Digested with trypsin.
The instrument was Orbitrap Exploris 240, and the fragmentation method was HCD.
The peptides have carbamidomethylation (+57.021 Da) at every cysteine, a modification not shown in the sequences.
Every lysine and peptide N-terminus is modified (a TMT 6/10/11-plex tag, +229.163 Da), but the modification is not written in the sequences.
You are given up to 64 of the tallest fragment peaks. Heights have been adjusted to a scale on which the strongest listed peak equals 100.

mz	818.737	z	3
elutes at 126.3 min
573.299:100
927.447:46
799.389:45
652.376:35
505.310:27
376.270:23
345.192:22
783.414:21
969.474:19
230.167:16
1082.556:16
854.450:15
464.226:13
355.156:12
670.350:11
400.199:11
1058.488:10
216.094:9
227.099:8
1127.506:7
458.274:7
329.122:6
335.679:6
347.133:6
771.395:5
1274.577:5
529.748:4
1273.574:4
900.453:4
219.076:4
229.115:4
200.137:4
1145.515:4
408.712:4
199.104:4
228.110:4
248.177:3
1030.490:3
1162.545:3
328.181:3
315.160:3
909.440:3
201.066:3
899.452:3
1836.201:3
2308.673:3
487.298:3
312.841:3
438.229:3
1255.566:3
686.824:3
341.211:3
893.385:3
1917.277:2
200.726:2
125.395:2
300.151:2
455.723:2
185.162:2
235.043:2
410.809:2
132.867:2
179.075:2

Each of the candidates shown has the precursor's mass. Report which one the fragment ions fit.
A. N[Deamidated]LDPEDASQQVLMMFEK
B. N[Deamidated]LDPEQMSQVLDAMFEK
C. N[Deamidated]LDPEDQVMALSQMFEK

B, i.e. N[Deamidated]LDPEQMSQVLDAMFEK. Matched b and y ions stand at 9 for A, 16 for B and 9 for C.

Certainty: 99%
Ion assignments: 199.104 int PE-CO; 201.066 int MS-H2O; 216.094 int SQ; 219.076 int MS; 227.099 int PE; 229.115 int LD; 230.167 whole tag; 300.151 int LDA; 315.160 int SQV; 328.181 int VLD; 329.122 int QMS-H2O; 341.211 int QVL; 345.192 b1; 347.133 int QMS; 355.156 int PEQ; 376.270 y1; 458.274 b2; 487.298 y2-H2O; 505.310 y2; 573.299 b3; 652.376 y3; 670.350 b4; 771.395 a5; 783.414 y4; 799.389 b5; 854.450 y5; 899.452 a6; 909.440 b6-H2O; 927.447 b6; 969.474 y6; 1030.490 a7; 1058.488 b7; 1082.556 y7; 1127.506 b8-H2O; 1145.515 b8; 1255.566 b9-H2O; 1273.574 b9; 1274.577 b9 iso1